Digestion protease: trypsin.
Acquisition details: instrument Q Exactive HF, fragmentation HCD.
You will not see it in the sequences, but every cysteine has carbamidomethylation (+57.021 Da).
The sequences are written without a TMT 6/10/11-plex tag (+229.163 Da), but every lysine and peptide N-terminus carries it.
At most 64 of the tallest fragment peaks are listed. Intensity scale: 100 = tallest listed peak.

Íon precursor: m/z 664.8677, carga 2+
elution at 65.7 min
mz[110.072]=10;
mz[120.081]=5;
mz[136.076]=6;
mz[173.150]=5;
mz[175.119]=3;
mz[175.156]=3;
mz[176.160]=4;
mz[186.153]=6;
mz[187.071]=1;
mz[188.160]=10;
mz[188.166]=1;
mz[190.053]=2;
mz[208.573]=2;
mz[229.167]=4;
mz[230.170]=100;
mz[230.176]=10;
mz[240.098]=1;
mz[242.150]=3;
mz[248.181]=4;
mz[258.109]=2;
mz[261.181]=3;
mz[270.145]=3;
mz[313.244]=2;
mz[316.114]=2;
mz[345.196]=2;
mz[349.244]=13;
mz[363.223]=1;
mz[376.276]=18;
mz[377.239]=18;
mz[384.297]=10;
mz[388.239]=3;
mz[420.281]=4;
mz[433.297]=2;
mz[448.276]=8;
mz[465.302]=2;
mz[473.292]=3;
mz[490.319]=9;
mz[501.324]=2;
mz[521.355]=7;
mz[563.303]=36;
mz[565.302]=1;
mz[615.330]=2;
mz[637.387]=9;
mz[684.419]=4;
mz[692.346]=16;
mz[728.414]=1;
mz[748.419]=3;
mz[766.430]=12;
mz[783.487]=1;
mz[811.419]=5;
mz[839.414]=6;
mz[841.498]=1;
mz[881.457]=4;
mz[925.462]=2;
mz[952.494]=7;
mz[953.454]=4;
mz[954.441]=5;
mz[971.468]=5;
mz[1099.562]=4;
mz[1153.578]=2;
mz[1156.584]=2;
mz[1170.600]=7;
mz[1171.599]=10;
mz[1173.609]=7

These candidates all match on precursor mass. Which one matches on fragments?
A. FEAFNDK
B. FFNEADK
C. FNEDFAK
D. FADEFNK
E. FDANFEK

D; FADEFNK.

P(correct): 0.99
What each peak is:
tag ion	230.170
b3	563.303
b1	377.239
y1	376.276
b4	692.346
a1	349.244
y4	766.430
y3	637.387
y2	490.319
b2	448.276
y6	952.494
b5	839.414
imm F	120.081
a5	811.419
y5	881.457
a2	420.281
b6	953.454
y2-NH3	473.292
y4-H2O	748.419
int ADE	316.114
a6	925.462